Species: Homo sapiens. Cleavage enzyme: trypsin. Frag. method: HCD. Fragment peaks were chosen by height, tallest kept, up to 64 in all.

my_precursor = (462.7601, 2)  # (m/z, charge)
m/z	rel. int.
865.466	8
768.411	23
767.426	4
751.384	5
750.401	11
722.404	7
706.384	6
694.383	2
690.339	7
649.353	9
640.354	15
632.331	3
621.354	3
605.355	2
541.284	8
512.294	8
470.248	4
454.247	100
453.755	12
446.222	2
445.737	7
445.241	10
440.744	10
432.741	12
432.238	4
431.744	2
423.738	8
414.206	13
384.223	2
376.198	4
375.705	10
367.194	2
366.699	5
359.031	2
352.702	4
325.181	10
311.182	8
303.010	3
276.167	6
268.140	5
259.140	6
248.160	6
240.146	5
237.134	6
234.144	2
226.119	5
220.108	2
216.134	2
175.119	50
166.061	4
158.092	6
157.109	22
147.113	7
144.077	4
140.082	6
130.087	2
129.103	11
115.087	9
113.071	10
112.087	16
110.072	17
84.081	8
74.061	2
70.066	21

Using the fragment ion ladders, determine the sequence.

The precursor at m/z 462.7601 with charge 2+ has a neutral mass of 923.506 Da.

The y ions, taken from the C-terminus, build up from water plus a proton (19.018):
y1 175.119: +156.101 = R
y2 276.167: +101.048 = T
y4 470.248: +194.081 = a gap that may be G + H (this step gives no order)
y5 541.284: +71.036 = A
y6 640.354: +99.070 = V
y7 768.411: +128.057 = Q
From the last y ion to the whole peptide (MH+): 156.10 = R

The b series is read from the N-terminus and starts from a proton (1.007):
b 512.294: +511.287 = residues left unassigned
b 649.353: +137.059 = H
b 750.401: +101.048 = T
Last b ion to MH+ minus water: 156.10 = R

The complement of y 470.248 lies 57.02 from b 512.294: G

Record: peptide RQVAGHTR, matched; mass 923.505 Da, calculated.

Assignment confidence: high
Annotated peaks: 175.12 is y(1); 276.17 is y(2); 470.25 is y(4); 541.28 is y(5); 640.35 is y(6); 768.41 is y(7); 512.29 is b(5); 649.35 is b(6); 325.18 is b(6)²⁺; 750.40 is b(7); 375.71 is b(7)²⁺; 157.11 is y(1)-H2O; 158.09 is y(1)-NH3; 259.14 is y(2)-NH3; 751.38 is y(7)-NH3; 376.20 is y(7)-NH3²⁺; 268.14 is b(2)-NH3; 632.33 is b(6)-NH3; 366.70 is b(7)-H2O²⁺; 367.19 is b(7)-NH3²⁺; 621.35 is a(6); 722.40 is a(7); 453.76 is precursor-H2O²⁺; 454.25 is precursor-NH3²⁺; 74.06 is T immonium; 110.07 is H immonium; 112.09 is R-NH3 immonium